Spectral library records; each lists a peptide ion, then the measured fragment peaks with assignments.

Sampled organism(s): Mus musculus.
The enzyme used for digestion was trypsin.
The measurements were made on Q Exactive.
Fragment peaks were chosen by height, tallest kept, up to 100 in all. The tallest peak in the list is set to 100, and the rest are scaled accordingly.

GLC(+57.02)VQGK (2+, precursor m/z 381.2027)
591.293=15 y5
574.265=2 y5-NH3
431.261=10 y4
388.165=8 int(C(+57.02)VQ)
336.657=2
332.193=15 y3
315.166=30 y3-NH3
314.182=19 y3-H2O
296.172=2
277.133=3
260.107=14 int(C(+57.02)V)
240.134=2
232.112=38 int(C(+57.02)V-CO)
228.134=4 int(VQ)
215.085=8
211.108=1
204.134=18 y2
201.123=1
187.107=2 y2-NH3
186.124=4 y2-H2O
186.088=6 int(QG)
175.119=5
171.113=7 b2
169.097=5
168.077=4
166.087=5
147.113=9 y1
143.118=100 a2
141.102=4
133.043=32 C(cam) immonium
131.118=1
130.087=7 y1-NH3
129.102=18 y1-H2O
120.081=12
117.103=2
116.017=3
110.072=3
101.071=7 Q immonium
Estimated confidence: 99%

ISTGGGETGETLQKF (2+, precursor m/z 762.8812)
1324.643=7 y13
1223.587=14 y12
1166.562=7 y11
1109.543=7 y10
923.482=14 y8
822.433=13 y7
689.275=7
671.261=12
636.370=15 y5
630.310=4
570.215=7
484.240=7
453.172=8
443.417=6
422.240=12 y3
405.213=17 y3-NH3
404.230=16 y3-H2O
402.162=9
389.166=7 int(TGET)
384.151=10
371.156=8
345.140=7 int(GGET)
343.198=8 int(TLQ)
341.219=11
303.129=6 int(STGG)
301.114=8 int(GGGE)
294.181=57 y2
288.119=25 int(GET)
284.160=9 b3-H2O
277.155=12 y2-NH3
273.119=7 int(TGGG)
270.108=12 int(GET-H2O)
257.161=18
255.109=6
244.093=11 int(GGE)
242.150=14
240.134=47
239.150=32
239.139=5
231.098=7
228.098=14
216.098=9 int(TGG)
215.139=10
213.087=7
201.124=26 b2
198.087=7 int(TGG-H2O)
189.087=9
187.144=11
187.071=24
183.113=25 b2-H2O
173.128=35 a2
171.076=16
166.086=7 y1
161.092=8
159.076=26
155.118=14
147.113=12
143.082=9
131.118=6
131.082=8
129.102=100
120.081=13 F immonium
116.071=11
115.050=7
102.055=8 E immonium
101.071=15 Q immonium
Estimated confidence: 99%